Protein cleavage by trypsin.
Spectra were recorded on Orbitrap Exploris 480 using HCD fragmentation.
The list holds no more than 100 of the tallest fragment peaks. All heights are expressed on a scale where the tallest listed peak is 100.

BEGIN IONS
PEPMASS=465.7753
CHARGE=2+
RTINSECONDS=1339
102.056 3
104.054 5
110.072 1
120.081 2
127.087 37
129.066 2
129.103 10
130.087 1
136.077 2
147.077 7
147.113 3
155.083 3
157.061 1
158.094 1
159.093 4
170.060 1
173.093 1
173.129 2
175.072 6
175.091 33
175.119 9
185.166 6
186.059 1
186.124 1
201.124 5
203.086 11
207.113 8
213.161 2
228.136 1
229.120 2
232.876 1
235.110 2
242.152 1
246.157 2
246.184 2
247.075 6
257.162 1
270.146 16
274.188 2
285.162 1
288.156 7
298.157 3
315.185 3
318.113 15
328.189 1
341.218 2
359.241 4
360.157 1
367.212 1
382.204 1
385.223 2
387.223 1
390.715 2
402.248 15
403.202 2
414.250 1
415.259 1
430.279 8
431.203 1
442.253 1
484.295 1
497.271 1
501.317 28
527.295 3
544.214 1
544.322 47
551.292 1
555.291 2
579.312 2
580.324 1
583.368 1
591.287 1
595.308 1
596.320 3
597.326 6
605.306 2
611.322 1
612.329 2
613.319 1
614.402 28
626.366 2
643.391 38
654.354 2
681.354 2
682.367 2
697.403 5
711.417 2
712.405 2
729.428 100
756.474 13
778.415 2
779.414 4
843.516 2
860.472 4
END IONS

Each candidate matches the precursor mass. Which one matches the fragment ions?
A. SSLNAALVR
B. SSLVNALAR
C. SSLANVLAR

Answer: B, SSLVNALAR.

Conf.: 0.99
Fragment assignments: 544.322 (y(5)), 643.391 (y(6)), 270.146 (b(3)-H2O), 756.474 (y(7)), 175.119 (y(1)), 430.279 (y(4)), 288.156 (b(3)), 147.077 (a(2)), 175.072 (b(2)), 359.241 (y(3)), 527.295 (y(5)-NH3), 246.157 (y(2)), 843.516 (y(8)), 626.366 (y(6)-NH3), 387.223 (b(4)), 158.094 (y(1)-NH3), 157.061 (b(2)-H2O)
Likely also present: AMDLVQVR, 2+, precursor 466.26. Ions: 203.086 (b(2)), 274.188 (y(2)), 318.113 (b(3)), 402.248 (y(3)), 501.317 (y(4)), 614.402 (y(5)), 729.428 (y(6)), 860.472 (y(7))